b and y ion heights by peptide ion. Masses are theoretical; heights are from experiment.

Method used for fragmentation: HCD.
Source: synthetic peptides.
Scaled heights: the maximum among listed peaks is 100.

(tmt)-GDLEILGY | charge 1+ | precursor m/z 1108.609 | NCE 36
287.192 (3) = b(1)+
402.219 (40) = b(2)+
515.303 (17) = b(3)+
644.345 (100) = b(4)+
757.429 (23) = b(5)+
870.513 (7) = b(6)+
927.535 (3) = b(7)+

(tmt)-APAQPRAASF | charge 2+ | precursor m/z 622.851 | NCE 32
166.086 (4) = y(1)+
253.118 (9) = y(2)+
301.207 (90) = b(1)+
324.155 (1) = y(3)+
398.260 (2) = b(2)+
425.758 (19) = b(6)++
461.277 (4) = b(7)++
469.297 (7) = b(3)+
472.751 (6) = y(9)++
496.796 (7) = b(8)++
540.312 (18) = b(9)++
551.294 (1) = y(5)+
597.356 (54) = b(4)+
648.346 (14) = y(6)+
776.405 (3) = y(7)+
847.442 (4) = y(8)+
944.495 (100) = y(9)+

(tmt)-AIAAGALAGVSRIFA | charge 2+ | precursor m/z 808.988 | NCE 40
237.123 (9) = y(2)+
301.207 (100) = b(1)+
414.291 (54) = b(2)+
485.328 (43) = b(3)+
506.309 (4) = y(4)+
556.366 (16) = b(4)+
593.341 (5) = y(5)+
613.387 (22) = b(5)+
634.388 (18) = b(12)++
684.424 (54) = b(6)+
690.930 (3) = b(13)++
749.430 (11) = y(7)+
764.464 (4) = b(14)++
797.508 (22) = b(7)+
820.468 (10) = y(8)+
868.545 (14) = b(8)+
925.567 (20) = b(9)+
933.552 (9) = y(9)+
1004.589 (7) = y(10)+
1024.635 (4) = b(10)+
1061.610 (24) = y(11)+
1132.647 (24) = y(12)+
1203.684 (33) = y(13)+
1316.769 (21) = y(14)+

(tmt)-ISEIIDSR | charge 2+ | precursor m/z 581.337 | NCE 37
175.119 (19) = y(1)+
262.151 (100) = y(2)+
343.254 (10) = b(1)+
377.178 (1) = y(3)+
430.286 (4) = b(2)+
559.329 (23) = b(3)+
603.346 (4) = y(5)+
672.413 (20) = b(4)+
732.389 (1) = y(6)+
785.497 (7) = b(5)+
819.421 (10) = y(7)+
900.524 (41) = b(6)+

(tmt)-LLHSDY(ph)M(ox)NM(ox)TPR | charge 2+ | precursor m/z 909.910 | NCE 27
175.119 (11) = y(1)+
272.172 (50) = y(2)+
343.254 (78) = b(1)+
373.219 (17) = y(3)+
456.338 (100) = b(2)+
520.255 (9) = y(4)+
593.397 (62) = b(3)+
680.429 (9) = b(4)+
682.244 (8) = y(10)++
738.786 (15) = y(11)++
795.456 (86) = b(5)+
1024.363 (45) = y(7)+
1139.390 (14) = y(8)+
1226.422 (33) = y(9)+
1363.481 (40) = y(10)+
1476.565 (20) = y(11)+
1547.647 (12) = b(10)+

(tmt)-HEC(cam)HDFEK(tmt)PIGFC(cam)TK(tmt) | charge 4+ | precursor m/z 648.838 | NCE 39
184.118 (2) = b(1)++
319.181 (3) = y(3)++
328.655 (7) = b(3)++
367.229 (24) = b(1)+
376.276 (41) = y(1)+
397.184 (22) = b(4)++
454.698 (100) = b(5)++
477.323 (43) = y(2)+
496.272 (40) = b(2)+
513.299 (2) = y(9)+++
514.591 (41) = b(8)+++
526.294 (3) = y(7)++
528.232 (10) = b(6)++
546.941 (9) = b(9)+++
584.636 (4) = b(10)+++
592.753 (19) = b(7)++
603.643 (6) = b(11)+++
637.354 (39) = y(3)+
646.350 (3) = y(12)+++
656.302 (42) = b(3)+
704.923 (18) = y(8)++
769.444 (8) = y(9)++
771.382 (18) = b(8)++
784.422 (10) = y(4)+
793.361 (4) = b(4)+
841.444 (35) = y(5)+
842.978 (21) = y(10)++
876.451 (3) = b(10)++
900.492 (12) = y(11)++
908.388 (8) = b(5)+
954.528 (5) = y(6)+
1051.581 (22) = y(7)+
1184.499 (3) = b(7)+

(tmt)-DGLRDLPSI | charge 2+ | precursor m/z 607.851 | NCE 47
132.102 (5) = y(1)+
219.134 (25) = y(2)+
316.187 (38) = y(3)+
336.206 (32) = b(4)++
345.197 (39) = b(1)+
393.719 (100) = b(5)++
402.219 (50) = b(2)+
429.271 (1) = y(4)+
450.261 (5) = b(6)++
498.787 (4) = b(7)++
515.303 (46) = b(3)+
542.303 (8) = b(8)++
671.404 (5) = b(4)+
700.399 (5) = y(6)+
786.431 (7) = b(5)+
813.483 (1) = y(7)+
870.504 (25) = y(8)+

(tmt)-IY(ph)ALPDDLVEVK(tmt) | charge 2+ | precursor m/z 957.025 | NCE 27
343.254 (30) = b(1)+
376.276 (83) = y(1)+
475.344 (34) = y(2)+
604.387 (38) = y(3)+
657.321 (15) = b(3)+
770.405 (100) = b(4)+
816.539 (46) = y(5)+
931.566 (37) = y(6)+
982.485 (27) = b(6)+
1097.512 (39) = b(7)+
1143.646 (83) = y(8)+
1309.664 (22) = b(9)+
1438.707 (17) = b(10)+
1537.775 (32) = b(11)+
1570.797 (13) = y(11)+

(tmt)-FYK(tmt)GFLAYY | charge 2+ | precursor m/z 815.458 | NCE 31
182.081 (2) = y(1)+
345.145 (6) = y(2)+
377.239 (5) = b(1)+
477.794 (4) = b(4)++
540.302 (3) = b(2)+
551.328 (32) = b(5)++
607.871 (60) = b(6)++
643.389 (100) = b(7)++
724.921 (49) = b(8)++
897.560 (2) = b(3)+
954.581 (1) = b(4)+
1090.613 (2) = y(7)+
1101.650 (3) = b(5)+
1214.734 (2) = b(6)+
1253.677 (4) = y(8)+
1285.771 (4) = b(7)+

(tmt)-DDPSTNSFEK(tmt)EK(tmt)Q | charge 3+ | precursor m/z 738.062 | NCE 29
147.076 (2) = y(1)+
345.197 (20) = b(1)+
460.224 (100) = b(2)+
495.821 (14) = y(4)++
504.334 (10) = y(2)+
557.277 (1) = b(3)+
560.342 (4) = y(5)++
633.377 (6) = y(3)+
633.877 (4) = y(6)++
644.309 (2) = b(4)+
677.393 (6) = y(7)++
734.414 (4) = y(8)++
745.357 (2) = b(5)+
784.938 (3) = y(9)++
790.404 (4) = b(10)++
828.454 (3) = y(10)++
854.925 (6) = b(11)++
859.399 (2) = b(6)+
876.980 (69) = y(11)++
934.494 (7) = y(12)++
946.432 (2) = b(7)+
990.635 (2) = y(4)+
1119.677 (1) = y(5)+
1222.542 (2) = b(9)+

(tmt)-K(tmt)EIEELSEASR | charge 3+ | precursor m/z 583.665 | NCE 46
175.119 (93) = y(1)+
262.151 (13) = y(2)+
294.218 (18) = b(1)++
333.188 (55) = y(3)+
358.739 (87) = b(2)++
415.281 (25) = b(3)++
462.231 (10) = y(4)+
479.802 (66) = b(4)++
544.324 (100) = b(5)++
549.263 (26) = y(5)+
587.428 (4) = b(1)+
600.866 (21) = b(6)++
644.382 (9) = b(7)++
662.347 (30) = y(6)+
708.903 (3) = b(8)++
716.471 (10) = b(2)+
791.389 (19) = y(7)+
829.555 (3) = b(3)+
920.432 (14) = y(8)+
958.597 (7) = b(4)+
1033.516 (11) = y(9)+
1087.640 (7) = b(5)+
1162.559 (8) = y(10)+
1200.724 (1) = b(6)+

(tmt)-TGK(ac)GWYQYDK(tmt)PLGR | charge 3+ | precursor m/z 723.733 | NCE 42
175.119 (57) = y(1)+
232.140 (21) = y(2)+
279.676 (3) = b(3)++
308.187 (3) = b(4)++
331.218 (30) = b(1)+
345.224 (7) = y(3)+
388.239 (21) = b(2)+
400.271 (100) = y(5)++
401.226 (9) = b(5)++
442.277 (69) = y(4)+
457.785 (4) = y(6)++
539.316 (4) = y(7)++
558.345 (53) = b(3)+
603.346 (3) = y(8)++
615.366 (83) = b(4)+
684.877 (4) = y(9)++
799.535 (40) = y(5)+
801.446 (32) = b(5)+
806.428 (4) = y(11)++
914.562 (5) = y(6)+
919.991 (2) = y(13)++
964.509 (9) = b(6)+
1077.625 (8) = y(7)+
1092.568 (6) = b(7)+
1205.684 (4) = y(8)+
1255.631 (3) = b(8)+
1368.747 (6) = y(9)+
1370.658 (9) = b(9)+
1611.848 (2) = y(11)+

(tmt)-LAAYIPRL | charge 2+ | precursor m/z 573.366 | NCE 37
132.102 (3) = y(1)+
343.254 (54) = b(1)+
385.256 (29) = y(3)+
414.291 (31) = b(2)+
485.328 (68) = b(3)+
498.340 (7) = y(4)+
507.819 (3) = b(7)++
648.392 (100) = b(4)+
661.403 (7) = y(5)+
732.440 (10) = y(6)+
761.476 (40) = b(5)+
803.477 (26) = y(7)+
858.529 (4) = b(6)+

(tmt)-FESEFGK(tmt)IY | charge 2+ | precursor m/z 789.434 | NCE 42
377.239 (86) = b(1)+
506.281 (100) = b(2)+
593.313 (56) = b(3)+
642.355 (24) = b(7)++
652.423 (17) = y(3)+
698.897 (3) = b(8)++
709.445 (34) = y(4)+
722.356 (97) = b(4)+
856.513 (23) = y(5)+
869.424 (33) = b(5)+
926.446 (34) = b(6)+
985.556 (5) = y(6)+
1072.588 (13) = y(7)+
1201.630 (8) = y(8)+